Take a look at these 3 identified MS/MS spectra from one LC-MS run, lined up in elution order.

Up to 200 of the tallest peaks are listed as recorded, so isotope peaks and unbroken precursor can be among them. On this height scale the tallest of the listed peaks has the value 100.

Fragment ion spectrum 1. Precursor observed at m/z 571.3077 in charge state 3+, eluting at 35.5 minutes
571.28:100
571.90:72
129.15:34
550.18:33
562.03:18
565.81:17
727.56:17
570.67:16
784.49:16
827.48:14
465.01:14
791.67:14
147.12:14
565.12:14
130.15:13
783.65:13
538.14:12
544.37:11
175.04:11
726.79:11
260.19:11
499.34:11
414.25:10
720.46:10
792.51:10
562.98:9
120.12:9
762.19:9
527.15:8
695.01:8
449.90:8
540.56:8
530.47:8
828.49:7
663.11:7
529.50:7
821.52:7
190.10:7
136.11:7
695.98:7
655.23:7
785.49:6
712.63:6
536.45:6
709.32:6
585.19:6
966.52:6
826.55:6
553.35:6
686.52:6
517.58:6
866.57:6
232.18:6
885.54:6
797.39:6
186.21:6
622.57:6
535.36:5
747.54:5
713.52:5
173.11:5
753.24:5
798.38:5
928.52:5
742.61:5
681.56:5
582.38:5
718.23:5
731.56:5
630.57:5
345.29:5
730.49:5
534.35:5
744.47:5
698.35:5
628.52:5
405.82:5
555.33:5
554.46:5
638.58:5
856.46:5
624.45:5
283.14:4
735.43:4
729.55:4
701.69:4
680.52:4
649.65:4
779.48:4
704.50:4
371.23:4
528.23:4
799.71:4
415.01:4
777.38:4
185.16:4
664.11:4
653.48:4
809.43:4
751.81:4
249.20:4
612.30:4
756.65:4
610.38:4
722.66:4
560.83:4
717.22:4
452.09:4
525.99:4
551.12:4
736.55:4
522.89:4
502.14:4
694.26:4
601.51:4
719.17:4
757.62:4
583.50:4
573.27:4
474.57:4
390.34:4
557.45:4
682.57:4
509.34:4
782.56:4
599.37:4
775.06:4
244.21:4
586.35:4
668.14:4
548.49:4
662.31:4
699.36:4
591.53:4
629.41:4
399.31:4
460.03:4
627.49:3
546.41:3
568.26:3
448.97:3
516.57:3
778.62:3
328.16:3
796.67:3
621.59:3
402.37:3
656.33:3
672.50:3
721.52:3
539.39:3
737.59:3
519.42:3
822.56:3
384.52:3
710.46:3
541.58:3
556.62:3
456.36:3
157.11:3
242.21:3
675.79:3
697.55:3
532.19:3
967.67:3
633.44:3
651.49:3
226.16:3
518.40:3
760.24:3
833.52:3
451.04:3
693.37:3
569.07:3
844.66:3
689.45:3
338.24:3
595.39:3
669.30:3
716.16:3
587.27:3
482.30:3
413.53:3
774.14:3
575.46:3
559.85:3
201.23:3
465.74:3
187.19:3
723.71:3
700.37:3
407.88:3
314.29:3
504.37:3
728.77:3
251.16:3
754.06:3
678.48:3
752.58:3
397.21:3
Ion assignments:
129.15 → y1-H2O
827.48 → b7
147.12 → y1
783.65 → b13 2+
726.79 → b12 2+
260.19 → y2
414.25 → b7 2+
828.49 → b7 M+1
655.23 → y5
698.35 → b6
656.33 → y5 M+1
Best match: EKIITIEETHEELK
ID confidence: 0.90
Other contenders: -
Mass error: -1.6 ppm; Backbone bonds with an ion: 5 of 13; Organism: Homo sapiens; Observed mass: 1710.901 Da

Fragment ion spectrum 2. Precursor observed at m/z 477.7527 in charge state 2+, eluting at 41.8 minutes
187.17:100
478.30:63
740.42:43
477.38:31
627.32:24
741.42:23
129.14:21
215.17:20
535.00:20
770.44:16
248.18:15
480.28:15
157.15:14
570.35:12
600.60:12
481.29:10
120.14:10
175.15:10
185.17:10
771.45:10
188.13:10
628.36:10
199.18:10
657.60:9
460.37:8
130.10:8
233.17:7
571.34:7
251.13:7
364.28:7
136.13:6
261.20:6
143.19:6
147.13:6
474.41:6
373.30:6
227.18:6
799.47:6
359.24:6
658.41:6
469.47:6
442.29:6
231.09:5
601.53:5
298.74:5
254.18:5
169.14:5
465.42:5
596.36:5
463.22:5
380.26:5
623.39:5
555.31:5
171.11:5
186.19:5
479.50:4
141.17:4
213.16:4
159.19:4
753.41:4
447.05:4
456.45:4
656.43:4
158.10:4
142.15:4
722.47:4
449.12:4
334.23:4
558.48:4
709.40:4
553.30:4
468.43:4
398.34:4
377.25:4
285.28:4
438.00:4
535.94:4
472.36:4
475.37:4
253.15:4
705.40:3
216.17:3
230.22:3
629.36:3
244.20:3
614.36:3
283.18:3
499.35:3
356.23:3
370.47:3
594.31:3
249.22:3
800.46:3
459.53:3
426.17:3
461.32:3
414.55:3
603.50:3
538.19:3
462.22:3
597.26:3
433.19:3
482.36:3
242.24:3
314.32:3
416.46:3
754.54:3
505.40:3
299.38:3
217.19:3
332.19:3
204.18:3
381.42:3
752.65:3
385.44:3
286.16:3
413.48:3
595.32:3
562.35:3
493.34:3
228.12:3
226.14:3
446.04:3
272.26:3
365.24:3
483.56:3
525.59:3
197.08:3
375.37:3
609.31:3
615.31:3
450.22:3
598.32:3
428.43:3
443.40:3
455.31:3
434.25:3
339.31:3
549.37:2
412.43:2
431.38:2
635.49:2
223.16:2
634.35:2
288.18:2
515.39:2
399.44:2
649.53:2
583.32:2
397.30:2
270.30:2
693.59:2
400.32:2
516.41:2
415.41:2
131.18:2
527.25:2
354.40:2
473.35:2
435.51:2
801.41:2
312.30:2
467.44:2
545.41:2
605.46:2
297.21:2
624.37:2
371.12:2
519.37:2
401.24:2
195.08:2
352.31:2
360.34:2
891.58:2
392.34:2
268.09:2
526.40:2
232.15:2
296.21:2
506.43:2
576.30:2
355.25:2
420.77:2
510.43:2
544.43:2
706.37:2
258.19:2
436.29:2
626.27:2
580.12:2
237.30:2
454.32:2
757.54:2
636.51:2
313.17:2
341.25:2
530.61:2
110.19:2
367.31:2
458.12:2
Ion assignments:
187.17 → a2
740.42 → y6
627.32 → y5
741.42 → y6 M+1
129.14 → y1-H2O
215.17 → b2
248.18 → y2
480.28 → y4
120.14 → imm. F
628.36 → y5 M+1
147.13 → y1
377.25 → y3
Best match: TIIFCETK
ID confidence: 0.90
Other contenders: -
Organism: Homo sapiens; Observed mass: 953.491 Da

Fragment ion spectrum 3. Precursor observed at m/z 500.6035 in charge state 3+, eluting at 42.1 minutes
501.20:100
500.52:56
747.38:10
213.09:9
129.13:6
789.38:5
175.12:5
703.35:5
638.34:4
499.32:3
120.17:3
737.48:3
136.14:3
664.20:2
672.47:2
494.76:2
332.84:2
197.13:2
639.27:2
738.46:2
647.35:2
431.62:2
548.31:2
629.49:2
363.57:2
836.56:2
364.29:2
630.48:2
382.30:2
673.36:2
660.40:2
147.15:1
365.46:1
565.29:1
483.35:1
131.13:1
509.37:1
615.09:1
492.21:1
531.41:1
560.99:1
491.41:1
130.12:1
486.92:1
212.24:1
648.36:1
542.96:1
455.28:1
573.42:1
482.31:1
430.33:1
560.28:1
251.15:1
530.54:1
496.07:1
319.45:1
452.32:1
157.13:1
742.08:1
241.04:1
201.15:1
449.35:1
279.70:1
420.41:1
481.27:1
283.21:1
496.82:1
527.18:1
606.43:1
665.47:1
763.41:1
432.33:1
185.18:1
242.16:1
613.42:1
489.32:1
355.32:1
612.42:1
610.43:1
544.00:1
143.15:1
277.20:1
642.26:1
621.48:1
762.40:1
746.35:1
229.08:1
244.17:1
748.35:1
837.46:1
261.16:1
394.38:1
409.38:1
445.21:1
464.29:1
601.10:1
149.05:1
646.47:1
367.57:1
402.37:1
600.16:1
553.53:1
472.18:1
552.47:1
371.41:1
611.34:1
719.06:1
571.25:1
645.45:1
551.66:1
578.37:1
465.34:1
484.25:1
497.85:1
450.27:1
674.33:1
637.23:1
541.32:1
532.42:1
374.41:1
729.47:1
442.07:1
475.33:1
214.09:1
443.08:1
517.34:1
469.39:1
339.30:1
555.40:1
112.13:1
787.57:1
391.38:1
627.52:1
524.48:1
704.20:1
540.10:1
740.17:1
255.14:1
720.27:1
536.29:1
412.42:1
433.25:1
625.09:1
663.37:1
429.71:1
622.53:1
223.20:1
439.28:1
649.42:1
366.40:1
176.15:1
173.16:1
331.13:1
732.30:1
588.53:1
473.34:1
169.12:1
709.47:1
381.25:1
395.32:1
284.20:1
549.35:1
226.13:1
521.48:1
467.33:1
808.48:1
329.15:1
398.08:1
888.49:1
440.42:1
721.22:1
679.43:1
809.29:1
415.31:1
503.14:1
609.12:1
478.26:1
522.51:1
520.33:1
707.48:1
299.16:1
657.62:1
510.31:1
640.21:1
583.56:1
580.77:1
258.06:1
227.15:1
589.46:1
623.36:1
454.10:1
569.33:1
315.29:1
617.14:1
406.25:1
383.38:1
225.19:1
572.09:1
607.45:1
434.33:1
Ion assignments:
175.12 → y1
737.48 → b6
664.20 → y5
836.56 → b7
382.30 → y6 2+
565.29 → y4
509.37 → b4
763.41 → y6
837.46 → b7 M+1
112.13 → b1
381.25 → b3
510.31 → b4 M+1
225.19 → b2
Best match: [-17.0265]-QLRQEVVVCMRR
ID confidence: 0.90
Other contenders: -
Organism: Homo sapiens; Observed mass: 1498.789 Da

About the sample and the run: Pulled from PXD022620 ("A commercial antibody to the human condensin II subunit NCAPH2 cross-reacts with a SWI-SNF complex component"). Sample source (organism): Homo sapiens. Sample conditions: extract: on-bead tryptic digest of immunoprecipitate; method: Orbitrap Fusion. The proteins had been digested by trypsin. The fragmentation method was HCD. MS2 resolution: low (0.5 m/z tolerance).